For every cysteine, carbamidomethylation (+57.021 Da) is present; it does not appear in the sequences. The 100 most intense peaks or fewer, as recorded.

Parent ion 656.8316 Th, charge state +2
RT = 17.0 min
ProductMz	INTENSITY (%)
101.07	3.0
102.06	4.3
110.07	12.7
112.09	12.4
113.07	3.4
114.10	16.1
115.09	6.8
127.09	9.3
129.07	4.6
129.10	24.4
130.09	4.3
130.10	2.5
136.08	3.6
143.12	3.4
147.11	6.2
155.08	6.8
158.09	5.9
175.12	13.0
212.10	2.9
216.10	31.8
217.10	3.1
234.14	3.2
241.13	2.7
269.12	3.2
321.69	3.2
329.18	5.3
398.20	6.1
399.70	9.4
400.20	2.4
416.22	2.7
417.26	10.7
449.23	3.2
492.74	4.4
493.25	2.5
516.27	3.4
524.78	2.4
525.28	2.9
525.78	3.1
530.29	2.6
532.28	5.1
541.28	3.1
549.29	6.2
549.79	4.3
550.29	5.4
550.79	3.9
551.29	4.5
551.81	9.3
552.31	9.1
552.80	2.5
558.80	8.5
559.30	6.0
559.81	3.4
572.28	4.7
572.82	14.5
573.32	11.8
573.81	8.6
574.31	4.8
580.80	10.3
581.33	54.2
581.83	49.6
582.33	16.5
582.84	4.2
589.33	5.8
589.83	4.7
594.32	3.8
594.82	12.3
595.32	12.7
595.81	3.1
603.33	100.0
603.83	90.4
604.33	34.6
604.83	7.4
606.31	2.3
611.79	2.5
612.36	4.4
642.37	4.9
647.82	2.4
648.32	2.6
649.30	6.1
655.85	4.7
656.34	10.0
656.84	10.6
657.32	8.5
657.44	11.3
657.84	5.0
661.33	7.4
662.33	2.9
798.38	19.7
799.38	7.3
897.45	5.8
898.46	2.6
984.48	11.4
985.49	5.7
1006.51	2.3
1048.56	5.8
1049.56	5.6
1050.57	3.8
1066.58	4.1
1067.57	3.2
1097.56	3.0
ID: TNLSVHEDKNR, probability 99%
Modifications: none | Calculated mass: 1311.6531 Da | Error: -3.4 ppm | Intensity explained: 24% | Bonds covered: 9 of 10 | Precursor neutral mass: 1311.649 Da
Identified fragments: 102.06 -> Imm-E | 110.07 -> Imm-H | 112.09 -> Imm-R-NH3 | 158.09 -> y1-NH3 | 175.12 -> y1 | 216.10 -> b2 | 217.10 -> b2 13C | 329.18 -> b3 | 398.20 -> b4-H2O | 399.70 -> y6++ | 400.20 -> y6++ 13C | 416.22 -> b4 | 417.26 -> y3 | 449.23 -> y7++ | 492.74 -> y8++ | 493.25 -> y8++ 13C | 532.28 -> y4 | 549.29 -> y9++ | 549.79 -> y9++ 13C | 550.29 -> y9++ 13C2 | 550.79 -> y9++ 13C3 | 606.31 -> y10++ | 647.82 -> precursor-H2O++ | 648.32 -> precursor-NH3++ | 656.84 -> precursor++ | 661.33 -> y5 | 662.33 -> y5 13C | 798.38 -> y6 | 897.45 -> y7 | 898.46 -> y7 13C | 984.48 -> y8 | 985.49 -> y8 13C

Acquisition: The biological source of the sample is Homo sapiens. Sample conditions: strain: UM-UC-3; material: cultured cells; genotype: HDAC5 overexpression (lentiviral); health: urothelial carcinoma; medium: DMEM GlutaMAX with 10% fetal calf serum. Protease: trypsin. Setup: Q Exactive, HCD.